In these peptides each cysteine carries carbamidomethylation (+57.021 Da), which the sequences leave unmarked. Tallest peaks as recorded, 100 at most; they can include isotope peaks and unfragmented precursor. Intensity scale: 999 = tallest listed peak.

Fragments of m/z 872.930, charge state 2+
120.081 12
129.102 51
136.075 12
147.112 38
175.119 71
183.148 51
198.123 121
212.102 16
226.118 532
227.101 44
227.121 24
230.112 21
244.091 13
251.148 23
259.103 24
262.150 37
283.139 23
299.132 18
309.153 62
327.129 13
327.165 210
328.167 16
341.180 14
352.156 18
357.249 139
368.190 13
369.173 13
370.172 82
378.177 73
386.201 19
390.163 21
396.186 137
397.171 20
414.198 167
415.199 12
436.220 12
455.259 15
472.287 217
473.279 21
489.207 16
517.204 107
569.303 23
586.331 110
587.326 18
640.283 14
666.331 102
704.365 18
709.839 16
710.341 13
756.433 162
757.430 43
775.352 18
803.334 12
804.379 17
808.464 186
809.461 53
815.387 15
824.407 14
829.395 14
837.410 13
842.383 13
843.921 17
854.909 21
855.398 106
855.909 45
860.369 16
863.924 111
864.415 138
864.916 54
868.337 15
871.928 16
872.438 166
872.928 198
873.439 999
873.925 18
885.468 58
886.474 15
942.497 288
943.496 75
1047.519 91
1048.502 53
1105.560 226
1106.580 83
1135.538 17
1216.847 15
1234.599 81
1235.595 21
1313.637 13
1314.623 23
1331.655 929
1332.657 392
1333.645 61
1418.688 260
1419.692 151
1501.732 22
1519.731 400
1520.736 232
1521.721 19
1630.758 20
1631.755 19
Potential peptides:
#1 PQTSPEYGQ(deam)GINPISR (prob. 90%)
Mods: deamidation on Q9
Formula: C75H117N21O27
Calculated mass: 1743.8428 Da
Intensity explained: 67%
Cleavages seen: 13 of 15
Organism: Homo sapiens
Order not fixed by the main ion series: G10-I11, P13-I14
Assignments: 136.08 -> imm. Y | 175.12 -> y1+ | 198.12 -> a2+ | 212.10 -> int NP | 226.12 -> b2+ | 227.10 -> int PE | 227.12 -> b2+ iso1 | 230.11 -> int QT | 244.09 -> int GQ(deam)G | 262.15 -> y2+ | 309.15 -> b3-H2O+ | 327.17 -> b3+ | 328.17 -> b3+ iso1 | 386.20 -> a4+ | 390.16 -> int PEY | 396.19 -> b4-H2O+ | 397.17 -> b4-NH3+ | 414.20 -> b4+ | 415.20 -> b4+ iso1 | 455.26 -> y4-NH3+ | 472.29 -> y4+ | 569.30 -> y5-NH3+ | 586.33 -> y5+ | 666.33 -> y12++ | 756.43 -> y7+ | 757.43 -> y7+ iso1 | 815.39 -> y15-H2O++ | 824.41 -> y15++ | 860.37 -> b8+ | 863.92 -> prec-H2O++ | 864.42 -> prec-NH3++ | 864.92 -> prec-NH3++ iso1 | 872.93 -> prec++ | 885.47 -> y8+ | 886.47 -> y8+ iso1 | 942.50 -> y9+ | 943.50 -> y9+ iso1 | 1105.56 -> y10+ | 1234.60 -> y11+ | 1235.60 -> y11+ iso1 | 1313.64 -> y12-H2O+ | 1314.62 -> y12-NH3+ | 1331.66 -> y12+ | 1332.66 -> y12+ iso1 | 1418.69 -> y13+ | 1419.69 -> y13+ iso1 | 1501.73 -> y14-H2O+ | 1519.73 -> y14+ | 1520.74 -> y14+ iso1 | 1630.76 -> y15-NH3+ | 1631.76 -> y15-NH3+ iso1

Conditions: The sample material stems from Homo sapiens. Sample conditions: run type: fraction series; strain: HEK293; material: cells; dose: 250 µg peptide; fraction: 05. The peptides result from digestion with trypsin. Spectra were acquired by HCD fragmentation.